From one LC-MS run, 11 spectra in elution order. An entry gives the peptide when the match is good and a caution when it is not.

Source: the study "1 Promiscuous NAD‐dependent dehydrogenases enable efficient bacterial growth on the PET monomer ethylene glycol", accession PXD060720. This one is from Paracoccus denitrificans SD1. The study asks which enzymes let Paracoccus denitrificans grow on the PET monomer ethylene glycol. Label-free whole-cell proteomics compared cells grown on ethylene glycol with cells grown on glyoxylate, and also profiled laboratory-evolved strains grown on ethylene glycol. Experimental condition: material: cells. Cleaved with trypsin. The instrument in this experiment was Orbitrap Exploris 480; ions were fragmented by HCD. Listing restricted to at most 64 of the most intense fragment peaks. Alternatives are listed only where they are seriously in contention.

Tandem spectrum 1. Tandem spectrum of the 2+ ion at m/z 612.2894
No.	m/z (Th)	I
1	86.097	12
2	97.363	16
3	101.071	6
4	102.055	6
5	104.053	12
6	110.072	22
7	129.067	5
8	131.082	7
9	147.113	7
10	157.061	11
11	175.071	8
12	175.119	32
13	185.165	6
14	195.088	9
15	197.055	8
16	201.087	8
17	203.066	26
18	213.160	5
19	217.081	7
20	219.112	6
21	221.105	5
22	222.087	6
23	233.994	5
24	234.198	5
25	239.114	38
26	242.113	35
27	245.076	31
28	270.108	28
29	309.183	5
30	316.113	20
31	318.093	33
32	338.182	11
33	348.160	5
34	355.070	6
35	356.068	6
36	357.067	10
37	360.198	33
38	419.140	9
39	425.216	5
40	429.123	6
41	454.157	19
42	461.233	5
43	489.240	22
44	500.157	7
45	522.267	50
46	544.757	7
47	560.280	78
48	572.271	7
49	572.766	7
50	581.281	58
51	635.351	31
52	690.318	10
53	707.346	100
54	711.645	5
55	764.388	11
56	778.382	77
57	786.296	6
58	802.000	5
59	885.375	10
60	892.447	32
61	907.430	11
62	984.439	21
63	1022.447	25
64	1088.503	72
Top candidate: no confident match
Several fragments fit a peptide of similar m/z: SDDEAFAEANR/2 at m/z 612.76, with y1 175.119, b2 203.066, b3 318.093, y3 360.198, y4 489.240, y5 560.280, y6 707.346, y7 778.382, y8 907.430, y9 1022.447

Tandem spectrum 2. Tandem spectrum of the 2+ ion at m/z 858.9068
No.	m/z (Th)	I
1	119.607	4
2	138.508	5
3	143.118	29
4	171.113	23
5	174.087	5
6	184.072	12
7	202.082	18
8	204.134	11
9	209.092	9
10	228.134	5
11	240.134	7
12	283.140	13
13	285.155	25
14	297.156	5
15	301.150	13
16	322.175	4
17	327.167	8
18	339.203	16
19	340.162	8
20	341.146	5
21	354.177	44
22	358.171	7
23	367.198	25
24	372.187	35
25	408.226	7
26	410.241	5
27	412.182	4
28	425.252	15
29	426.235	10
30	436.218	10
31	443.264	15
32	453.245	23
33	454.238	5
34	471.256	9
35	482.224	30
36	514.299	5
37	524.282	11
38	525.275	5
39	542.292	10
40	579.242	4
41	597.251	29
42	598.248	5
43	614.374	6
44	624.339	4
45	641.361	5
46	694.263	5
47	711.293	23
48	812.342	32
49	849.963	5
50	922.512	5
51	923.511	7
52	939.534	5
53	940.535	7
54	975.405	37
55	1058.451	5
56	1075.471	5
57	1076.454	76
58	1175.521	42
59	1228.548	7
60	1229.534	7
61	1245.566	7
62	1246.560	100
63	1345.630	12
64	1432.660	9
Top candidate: unknown
Several fragments fit a peptide of similar m/z: GINSVAVTYTNNDYGK/2 at m/z 858.41, with b2 171.113, y2 204.134, b3 285.155, y3 367.198, b4 372.187, b5 471.256, y4 482.224, b6 542.292, b7 641.361, y9 1075.471, y11 1245.566

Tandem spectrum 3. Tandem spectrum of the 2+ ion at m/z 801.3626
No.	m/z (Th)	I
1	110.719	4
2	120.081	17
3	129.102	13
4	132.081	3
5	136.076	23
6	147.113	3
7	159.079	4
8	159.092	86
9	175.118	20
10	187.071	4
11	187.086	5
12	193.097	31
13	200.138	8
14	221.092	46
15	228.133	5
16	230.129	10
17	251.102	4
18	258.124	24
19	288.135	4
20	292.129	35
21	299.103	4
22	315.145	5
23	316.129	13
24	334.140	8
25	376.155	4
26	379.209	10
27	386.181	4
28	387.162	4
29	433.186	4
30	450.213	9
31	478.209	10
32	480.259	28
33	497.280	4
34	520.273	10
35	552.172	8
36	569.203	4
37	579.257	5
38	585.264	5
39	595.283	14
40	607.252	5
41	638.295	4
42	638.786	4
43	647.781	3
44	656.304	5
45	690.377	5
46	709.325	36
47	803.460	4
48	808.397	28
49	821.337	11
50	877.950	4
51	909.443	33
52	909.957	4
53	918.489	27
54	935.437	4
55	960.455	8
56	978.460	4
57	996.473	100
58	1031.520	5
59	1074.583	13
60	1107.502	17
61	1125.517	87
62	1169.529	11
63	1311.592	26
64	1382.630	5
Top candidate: unassigned

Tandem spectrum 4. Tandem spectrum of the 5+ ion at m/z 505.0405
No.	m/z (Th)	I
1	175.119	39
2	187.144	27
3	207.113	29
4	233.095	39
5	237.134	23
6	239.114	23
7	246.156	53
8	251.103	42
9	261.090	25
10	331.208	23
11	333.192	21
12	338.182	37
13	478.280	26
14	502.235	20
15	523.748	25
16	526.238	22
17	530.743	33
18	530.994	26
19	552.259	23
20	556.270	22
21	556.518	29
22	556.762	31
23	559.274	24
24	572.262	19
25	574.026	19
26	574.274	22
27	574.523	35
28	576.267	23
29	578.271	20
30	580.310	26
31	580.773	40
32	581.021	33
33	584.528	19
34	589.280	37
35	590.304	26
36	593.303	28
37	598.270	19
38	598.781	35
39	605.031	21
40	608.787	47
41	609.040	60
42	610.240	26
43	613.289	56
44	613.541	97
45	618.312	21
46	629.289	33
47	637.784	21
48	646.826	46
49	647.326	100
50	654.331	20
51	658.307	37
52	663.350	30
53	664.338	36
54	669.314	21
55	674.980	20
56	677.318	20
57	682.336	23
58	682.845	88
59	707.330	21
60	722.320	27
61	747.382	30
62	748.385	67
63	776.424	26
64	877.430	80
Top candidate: no reliable match

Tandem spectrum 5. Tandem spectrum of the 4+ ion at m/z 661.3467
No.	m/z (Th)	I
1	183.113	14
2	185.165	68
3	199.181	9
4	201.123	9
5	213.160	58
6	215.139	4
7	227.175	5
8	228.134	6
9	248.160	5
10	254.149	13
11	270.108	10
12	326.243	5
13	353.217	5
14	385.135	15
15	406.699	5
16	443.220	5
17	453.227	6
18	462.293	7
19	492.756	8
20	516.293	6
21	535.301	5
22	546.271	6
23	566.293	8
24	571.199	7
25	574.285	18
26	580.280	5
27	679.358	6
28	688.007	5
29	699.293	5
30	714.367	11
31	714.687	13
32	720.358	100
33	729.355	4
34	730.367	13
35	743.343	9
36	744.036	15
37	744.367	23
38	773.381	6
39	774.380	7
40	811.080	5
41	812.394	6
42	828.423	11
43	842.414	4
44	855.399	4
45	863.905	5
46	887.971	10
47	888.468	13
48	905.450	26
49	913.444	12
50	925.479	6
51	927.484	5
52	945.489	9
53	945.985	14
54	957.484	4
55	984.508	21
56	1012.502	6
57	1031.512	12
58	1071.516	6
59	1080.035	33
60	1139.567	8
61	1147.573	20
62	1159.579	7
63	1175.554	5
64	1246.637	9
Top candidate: unknown
Several fragments fit a peptide of similar m/z: NHTVQYVAYPEYPFPR/3 at m/z 660.99, with y4 516.293, b5 580.280, y5 679.358, b6 743.343, b7 842.414, y7 905.450

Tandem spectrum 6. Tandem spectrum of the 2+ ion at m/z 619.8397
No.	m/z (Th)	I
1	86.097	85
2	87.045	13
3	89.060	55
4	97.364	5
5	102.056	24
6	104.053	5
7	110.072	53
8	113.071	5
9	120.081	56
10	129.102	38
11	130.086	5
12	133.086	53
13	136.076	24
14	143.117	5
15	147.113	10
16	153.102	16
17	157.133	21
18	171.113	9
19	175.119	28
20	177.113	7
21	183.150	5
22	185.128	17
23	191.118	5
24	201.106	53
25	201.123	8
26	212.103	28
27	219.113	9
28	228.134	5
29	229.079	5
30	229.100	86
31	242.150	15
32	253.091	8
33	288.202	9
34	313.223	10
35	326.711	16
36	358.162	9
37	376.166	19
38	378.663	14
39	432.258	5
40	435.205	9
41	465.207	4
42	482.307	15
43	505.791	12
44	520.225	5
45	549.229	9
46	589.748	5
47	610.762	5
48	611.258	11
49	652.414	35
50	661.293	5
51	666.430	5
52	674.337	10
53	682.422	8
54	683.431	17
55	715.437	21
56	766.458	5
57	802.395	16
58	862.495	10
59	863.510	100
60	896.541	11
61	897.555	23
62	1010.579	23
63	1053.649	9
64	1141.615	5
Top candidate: PMFPNPPGLLR (0.90)
Labelled peaks:
imm. L/I	86.097
imm. M	104.053
imm. F	120.081
internal GL-CO	143.117
internal GL	171.113
y1	175.119
a2	201.106
internal PN	212.103
b2	229.100
y2	288.202
y6^2+	326.711
b3-H2O	358.162
b3	376.166
y8^2+	432.258
y9^2+	505.791
y6	652.414
y7	766.458
y8	863.510
y9	1010.579
y10	1141.615

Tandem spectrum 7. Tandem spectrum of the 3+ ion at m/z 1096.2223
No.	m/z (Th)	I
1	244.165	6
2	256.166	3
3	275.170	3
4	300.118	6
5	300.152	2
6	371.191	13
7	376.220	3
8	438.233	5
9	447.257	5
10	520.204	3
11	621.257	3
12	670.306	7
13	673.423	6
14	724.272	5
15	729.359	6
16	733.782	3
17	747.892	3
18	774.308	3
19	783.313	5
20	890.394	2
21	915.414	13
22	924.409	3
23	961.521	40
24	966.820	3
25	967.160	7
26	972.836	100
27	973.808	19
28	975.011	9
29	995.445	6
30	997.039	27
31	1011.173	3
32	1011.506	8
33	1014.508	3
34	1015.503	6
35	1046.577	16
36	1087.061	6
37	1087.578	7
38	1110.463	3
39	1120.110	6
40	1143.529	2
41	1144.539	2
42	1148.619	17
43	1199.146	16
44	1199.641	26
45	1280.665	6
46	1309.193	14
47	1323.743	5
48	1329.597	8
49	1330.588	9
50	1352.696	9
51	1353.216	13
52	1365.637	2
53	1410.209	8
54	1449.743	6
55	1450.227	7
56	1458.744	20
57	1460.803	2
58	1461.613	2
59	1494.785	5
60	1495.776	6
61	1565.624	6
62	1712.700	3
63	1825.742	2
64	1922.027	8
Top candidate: no reliable match
Several fragments fit a peptide of similar m/z: ALADPNSGYTGFVAPGNQILERPEDIIATGAK/3 at m/z 1095.90, with b3 256.166, y3 275.170, b4 371.191, y4 376.220, y5 447.257, y7 673.423, y18 1922.027

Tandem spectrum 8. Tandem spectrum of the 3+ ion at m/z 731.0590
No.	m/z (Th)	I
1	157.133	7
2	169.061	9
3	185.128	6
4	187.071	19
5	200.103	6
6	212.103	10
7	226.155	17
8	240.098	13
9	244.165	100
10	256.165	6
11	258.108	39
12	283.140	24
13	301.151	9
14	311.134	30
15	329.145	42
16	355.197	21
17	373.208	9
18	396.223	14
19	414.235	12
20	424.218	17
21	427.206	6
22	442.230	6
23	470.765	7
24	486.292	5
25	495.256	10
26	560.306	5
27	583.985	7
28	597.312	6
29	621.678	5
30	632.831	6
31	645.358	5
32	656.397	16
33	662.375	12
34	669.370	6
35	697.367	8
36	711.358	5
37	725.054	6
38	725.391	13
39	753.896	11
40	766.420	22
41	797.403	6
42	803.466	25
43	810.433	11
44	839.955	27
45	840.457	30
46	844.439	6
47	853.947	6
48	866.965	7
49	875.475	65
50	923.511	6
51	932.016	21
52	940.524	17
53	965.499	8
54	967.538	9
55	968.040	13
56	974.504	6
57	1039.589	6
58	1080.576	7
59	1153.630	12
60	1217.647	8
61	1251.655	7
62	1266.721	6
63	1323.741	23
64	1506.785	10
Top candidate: no confident match

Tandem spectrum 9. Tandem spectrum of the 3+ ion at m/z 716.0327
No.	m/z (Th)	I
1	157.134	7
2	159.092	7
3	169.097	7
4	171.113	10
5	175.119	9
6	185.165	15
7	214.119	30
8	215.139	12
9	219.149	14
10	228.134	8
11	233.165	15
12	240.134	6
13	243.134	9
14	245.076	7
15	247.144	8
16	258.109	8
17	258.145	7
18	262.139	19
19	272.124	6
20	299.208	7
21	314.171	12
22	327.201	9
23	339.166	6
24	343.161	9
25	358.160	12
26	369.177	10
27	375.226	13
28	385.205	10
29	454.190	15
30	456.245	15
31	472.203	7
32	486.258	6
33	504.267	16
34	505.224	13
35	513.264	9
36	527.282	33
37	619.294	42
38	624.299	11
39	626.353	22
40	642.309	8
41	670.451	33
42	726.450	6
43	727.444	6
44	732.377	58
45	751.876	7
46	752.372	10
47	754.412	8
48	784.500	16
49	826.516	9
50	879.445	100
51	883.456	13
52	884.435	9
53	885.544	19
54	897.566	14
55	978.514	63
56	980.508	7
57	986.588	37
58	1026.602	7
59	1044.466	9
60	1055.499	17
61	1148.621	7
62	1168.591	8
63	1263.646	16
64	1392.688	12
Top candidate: no reliable match

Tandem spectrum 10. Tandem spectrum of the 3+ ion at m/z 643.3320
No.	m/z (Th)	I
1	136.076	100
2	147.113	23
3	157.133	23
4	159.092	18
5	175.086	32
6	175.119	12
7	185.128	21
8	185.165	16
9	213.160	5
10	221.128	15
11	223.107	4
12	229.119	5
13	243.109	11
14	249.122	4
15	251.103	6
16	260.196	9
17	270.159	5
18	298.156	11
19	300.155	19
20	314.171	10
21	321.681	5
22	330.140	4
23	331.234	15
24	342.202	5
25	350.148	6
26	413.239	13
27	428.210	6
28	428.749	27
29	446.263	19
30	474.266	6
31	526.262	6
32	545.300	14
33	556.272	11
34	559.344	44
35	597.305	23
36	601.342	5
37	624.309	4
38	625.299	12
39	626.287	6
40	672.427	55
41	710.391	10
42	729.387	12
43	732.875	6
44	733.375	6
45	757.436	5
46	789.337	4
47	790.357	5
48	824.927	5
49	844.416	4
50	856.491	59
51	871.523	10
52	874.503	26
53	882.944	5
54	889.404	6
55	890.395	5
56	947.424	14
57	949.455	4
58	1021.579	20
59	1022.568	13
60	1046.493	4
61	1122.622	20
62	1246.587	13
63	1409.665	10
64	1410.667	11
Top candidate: unknown

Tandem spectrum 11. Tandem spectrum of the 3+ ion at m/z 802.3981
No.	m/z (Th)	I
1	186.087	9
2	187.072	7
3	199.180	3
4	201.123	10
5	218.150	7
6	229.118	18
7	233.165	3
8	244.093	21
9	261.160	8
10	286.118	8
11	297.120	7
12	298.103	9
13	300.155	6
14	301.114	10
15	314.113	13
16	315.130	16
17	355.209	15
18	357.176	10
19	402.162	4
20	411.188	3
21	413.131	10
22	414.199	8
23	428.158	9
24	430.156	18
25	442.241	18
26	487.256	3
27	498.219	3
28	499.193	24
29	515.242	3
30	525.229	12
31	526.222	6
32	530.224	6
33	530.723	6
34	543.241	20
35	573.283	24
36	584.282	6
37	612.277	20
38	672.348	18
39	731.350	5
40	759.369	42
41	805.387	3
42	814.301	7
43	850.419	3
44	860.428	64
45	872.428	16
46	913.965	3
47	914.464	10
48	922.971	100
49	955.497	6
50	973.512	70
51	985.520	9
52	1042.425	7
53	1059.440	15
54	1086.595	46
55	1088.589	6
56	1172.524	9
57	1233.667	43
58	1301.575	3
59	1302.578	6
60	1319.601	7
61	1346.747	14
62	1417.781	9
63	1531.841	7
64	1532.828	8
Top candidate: none found